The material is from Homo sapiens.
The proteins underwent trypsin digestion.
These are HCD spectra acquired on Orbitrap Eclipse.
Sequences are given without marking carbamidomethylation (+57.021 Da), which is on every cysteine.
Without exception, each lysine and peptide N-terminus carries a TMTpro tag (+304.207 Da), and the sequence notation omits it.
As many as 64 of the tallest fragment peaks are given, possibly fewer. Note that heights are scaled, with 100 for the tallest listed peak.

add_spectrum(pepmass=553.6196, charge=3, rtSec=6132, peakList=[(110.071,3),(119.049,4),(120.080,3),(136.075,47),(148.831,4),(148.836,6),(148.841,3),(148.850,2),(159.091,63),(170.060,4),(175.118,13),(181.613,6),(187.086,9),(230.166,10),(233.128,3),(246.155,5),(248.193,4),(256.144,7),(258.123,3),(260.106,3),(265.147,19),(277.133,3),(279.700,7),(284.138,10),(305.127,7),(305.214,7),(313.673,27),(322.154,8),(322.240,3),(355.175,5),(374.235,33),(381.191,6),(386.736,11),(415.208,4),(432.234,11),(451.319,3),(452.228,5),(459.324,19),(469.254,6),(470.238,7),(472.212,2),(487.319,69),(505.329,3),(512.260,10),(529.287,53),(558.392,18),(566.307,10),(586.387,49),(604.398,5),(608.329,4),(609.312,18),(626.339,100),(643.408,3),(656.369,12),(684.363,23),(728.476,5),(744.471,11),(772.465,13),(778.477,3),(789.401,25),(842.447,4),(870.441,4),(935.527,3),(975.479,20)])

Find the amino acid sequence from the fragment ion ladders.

Precursor m/z 553.6196, charge 3+, neutral mass 1657.837 Da.

In the y series, reading runs from the C-terminus and begins at water plus a proton (19.018):
y1 175.118: +156.100 = R
y2 246.155: +71.037 = A
y3 432.234: +186.079 = W
y4 529.287: +97.053 = P
y5 626.339: +97.052 = P
y6 789.401: +163.062 = Y
y7 975.479: +186.078 = W
From the last y ion to the whole peptide (MH+): 683.37 = a gap, left open

The b ions, taken from the N-terminus, build up from a proton (1.007):
b1 472.212: +471.205 = S(+79.97) with the terminal +304.21
b3 684.363: +212.151 = tentatively L/I + V, order unknown
b4 870.441: +186.078 = W

Putting the steps together: S[+79.9663](212.151 Da)WYPPWAR. This is not a full sequence.

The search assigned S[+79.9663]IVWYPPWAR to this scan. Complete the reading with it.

IV accounts for the 212.151 gap (calc. 212.152).
Whole peptide: calculated 1657.834 Da, measured 1657.837.

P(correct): 99%
Assignments: 136.075 imm(Y) | 159.091 imm(W) | 175.118 y1+ | 246.155 y2+ | 256.144 internal-PW-CO | 258.123 internal-WA | 265.147 y4++ | 284.138 internal-PW | 305.214 cleaved tag | 313.673 y5++ | 355.175 internal-PWA | 381.191 internal-PPW | 415.208 y3-NH3+ | 432.234 y3+ | 452.228 internal-PPWA | 472.212 b1+ | 487.319 b2-H3PO4+ | 512.260 y4-NH3+ | 529.287 y4+ | 586.387 b3-H3PO4+ | 609.312 y5-NH3+ | 626.339 y5+ | 656.369 a3+ | 684.363 b3+ | 772.465 b4-H3PO4+ | 789.401 y6+ | 842.447 a4+ | 870.441 b4+ | 935.527 b5-H3PO4+ | 975.479 y7+